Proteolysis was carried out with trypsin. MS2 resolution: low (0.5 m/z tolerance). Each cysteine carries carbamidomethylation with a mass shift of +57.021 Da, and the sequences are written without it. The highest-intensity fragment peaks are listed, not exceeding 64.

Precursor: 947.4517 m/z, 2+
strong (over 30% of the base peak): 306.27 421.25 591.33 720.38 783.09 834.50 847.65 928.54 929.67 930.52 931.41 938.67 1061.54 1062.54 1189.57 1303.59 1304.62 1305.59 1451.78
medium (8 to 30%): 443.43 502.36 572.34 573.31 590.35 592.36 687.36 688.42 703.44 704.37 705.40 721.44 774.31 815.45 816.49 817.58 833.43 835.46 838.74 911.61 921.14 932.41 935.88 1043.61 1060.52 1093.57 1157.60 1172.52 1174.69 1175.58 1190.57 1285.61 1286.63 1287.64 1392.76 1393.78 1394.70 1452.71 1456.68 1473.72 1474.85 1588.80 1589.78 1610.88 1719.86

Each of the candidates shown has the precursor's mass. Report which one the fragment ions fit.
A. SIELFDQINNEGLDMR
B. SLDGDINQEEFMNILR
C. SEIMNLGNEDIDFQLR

Best fit: A
Matching the b and y ions to the spectrum gives 21 for A, 4 for B and 3 for C.

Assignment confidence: near certain, 99%
Fragment ions: 1304.62 (y11) | 591.33 (y5) | 834.50 (y7) | 1061.54 (y9) | 847.65 (y14^2) | 306.27 (y2) | 783.09 (y13^2) | 1305.59 (y11+i) | 928.54 (b8-H2O) | 421.25 (y3) | 1189.57 (y10) | 720.38 (y6) | 1303.59 (b11) | 938.67 (precursor-H2O^2) | 1451.78 (y12) | 1062.54 (y9+i) | 1473.72 (b13) | 833.43 (b7) | 1060.52 (b9) | 1452.71 (y12+i) | 816.49 (b7-NH3 or y7-H2O) | 815.45 (b7-H2O) | 835.46 (y7+i) | 1286.63 (b11-NH3 or y11-H2O) | 1474.85 (b13+i) | 1190.57 (y10+i) | 1588.80 (b14) | 1456.68 (b13-NH3) | 1174.69 (b10) | 592.36 (y5+i) | 721.44 (y6+i) | 572.34 (b5-H2O) | 590.35 (b5) | 1589.78 (b14+i) | 1043.61 (b9-NH3 or y9-H2O) | 705.40 (b6) | 1719.86 (b15) | 1175.58 (b10+i) | 1157.60 (b10-NH3) | 1172.52 (y10-NH3) | 687.36 (b6-H2O) | 1285.61 (b11-H2O) | 443.43 (b4)